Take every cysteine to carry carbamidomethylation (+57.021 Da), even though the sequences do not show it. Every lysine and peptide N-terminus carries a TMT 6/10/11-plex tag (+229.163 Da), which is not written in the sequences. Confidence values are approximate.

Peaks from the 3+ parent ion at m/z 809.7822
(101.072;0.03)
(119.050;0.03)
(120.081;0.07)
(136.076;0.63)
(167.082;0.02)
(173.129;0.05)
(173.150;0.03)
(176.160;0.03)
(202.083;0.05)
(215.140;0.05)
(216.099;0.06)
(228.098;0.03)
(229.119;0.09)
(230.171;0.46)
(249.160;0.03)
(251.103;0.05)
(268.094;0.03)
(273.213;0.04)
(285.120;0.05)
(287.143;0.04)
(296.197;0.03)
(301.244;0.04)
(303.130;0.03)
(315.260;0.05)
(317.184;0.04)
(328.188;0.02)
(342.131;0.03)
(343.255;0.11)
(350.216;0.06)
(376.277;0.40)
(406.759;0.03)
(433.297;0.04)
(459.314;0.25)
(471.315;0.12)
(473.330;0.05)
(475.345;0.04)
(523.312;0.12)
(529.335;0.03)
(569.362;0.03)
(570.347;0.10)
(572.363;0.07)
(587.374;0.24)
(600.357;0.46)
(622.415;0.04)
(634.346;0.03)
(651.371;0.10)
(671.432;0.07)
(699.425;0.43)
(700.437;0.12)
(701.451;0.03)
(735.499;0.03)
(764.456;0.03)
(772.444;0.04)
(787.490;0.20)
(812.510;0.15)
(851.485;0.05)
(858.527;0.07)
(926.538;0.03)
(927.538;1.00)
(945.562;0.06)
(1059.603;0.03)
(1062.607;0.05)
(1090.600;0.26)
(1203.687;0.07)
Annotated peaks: 376.277 (y1), 523.312 (y2), 651.371 (y3), 764.456 (y4), 851.485 (y5), 343.255 (b1), 471.315 (b2), 600.357 (b3), 699.425 (b4), 812.510 (b5), 927.538 (b6), 1090.600 (b7), 1203.687 (b8), 459.314 (y2-CH4SO), 587.374 (y3-CH4SO), 634.346 (y3-NH3), 787.490 (y5-CH4SO), 858.527 (y6-CH4SO), 945.562 (y7-CH4SO), 1059.603 (y8-CH4SO), 315.260 (a1), 572.363 (a3), 671.432 (a4), 1062.607 (a7), 202.083 (internal NS), 215.140 (internal LT), 216.099 (internal TN), 229.119 (internal EV), 285.120 (internal TNS-H2O), 303.130 (internal TNS), 328.188 (internal VLD), 101.072 (Imm-Q), 136.076 (Imm-Y), 230.171 (whole tag)
Candidate: LQEVLDYLTNSASLQM(ox)K
Estimated probability: 99%
PTMs: oxidation on M16
Formula: C101[13C]8H181N23[15N]2O34S
Mass error: +4.7 ppm
Intensity explained: 83%
Cleavages seen: 13 of 16
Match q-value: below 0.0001
Taxon: Mus musculus
Neutral mass: 2426.325 Da

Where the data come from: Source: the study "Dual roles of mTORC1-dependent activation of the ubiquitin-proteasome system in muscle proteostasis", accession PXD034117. Origin (species): Mus musculus. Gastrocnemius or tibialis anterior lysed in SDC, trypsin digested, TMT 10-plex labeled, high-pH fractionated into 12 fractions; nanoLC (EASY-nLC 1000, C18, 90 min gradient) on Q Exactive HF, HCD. Sample details: material: skeletal muscle. The proteins had been digested by trypsin. The spectra were recorded on Q Exactive HF.